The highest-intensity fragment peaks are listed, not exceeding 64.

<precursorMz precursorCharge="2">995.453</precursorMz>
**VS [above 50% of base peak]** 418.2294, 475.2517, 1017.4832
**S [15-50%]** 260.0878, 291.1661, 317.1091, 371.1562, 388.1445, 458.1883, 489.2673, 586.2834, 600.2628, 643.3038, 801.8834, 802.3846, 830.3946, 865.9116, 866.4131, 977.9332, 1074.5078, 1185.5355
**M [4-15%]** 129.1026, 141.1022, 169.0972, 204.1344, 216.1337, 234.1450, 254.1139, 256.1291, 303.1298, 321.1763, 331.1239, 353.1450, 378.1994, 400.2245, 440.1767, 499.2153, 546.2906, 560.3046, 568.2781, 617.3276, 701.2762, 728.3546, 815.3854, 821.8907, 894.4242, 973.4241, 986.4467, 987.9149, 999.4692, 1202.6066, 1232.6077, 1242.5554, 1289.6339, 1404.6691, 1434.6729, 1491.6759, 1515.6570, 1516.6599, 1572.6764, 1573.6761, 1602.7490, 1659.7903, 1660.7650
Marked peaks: [(234.1450, "y2"), (321.1763, "y3"), (418.2294, "y4"), (489.2673, "y5"), (560.3046, "y6"), (1017.4832, "y11"), (1202.6066, "y12"), (1289.6339, "y13"), (1404.6691, "y14"), (1659.7903, "y17"), (830.3946, "y17++"), (865.9116, "y18++"), (894.4242, "y19++"), (260.0878, "b3"), (331.1239, "b4"), (499.2153, "b6"), (701.2762, "b8"), (973.4241, "b10"), (1572.6764, "b17"), (129.1026, "y1-H2O"), (216.1337, "y2-H2O"), (999.4692, "y11-H2O"), (303.1298, "a4"), (986.4467, "parent-H2O++"), (141.1022, "internal AP-CO"), (169.0972, "internal AP"), (256.1291, "internal PAS"), (371.1562, "internal PASD"), (458.1883, "internal PASDS"), (643.3038, "internal PASDSK[+57.0215]"), (866.4131, "y18++ iso1"), (1573.6761, "b17 iso1")]
Suggested sequence: SDGAPASDSK[+57.0215]PGSSEAAPSSK
How sure: 75%

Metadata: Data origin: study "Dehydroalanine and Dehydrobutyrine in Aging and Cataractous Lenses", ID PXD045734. Biological source: Homo sapiens. Experimental condition: material: lens fiber cells; extract: urea-insoluble fraction. Enzymatic digestion was performed using trypsin. The fragmentation method was HCD, and the measurements were made on Q Exactive.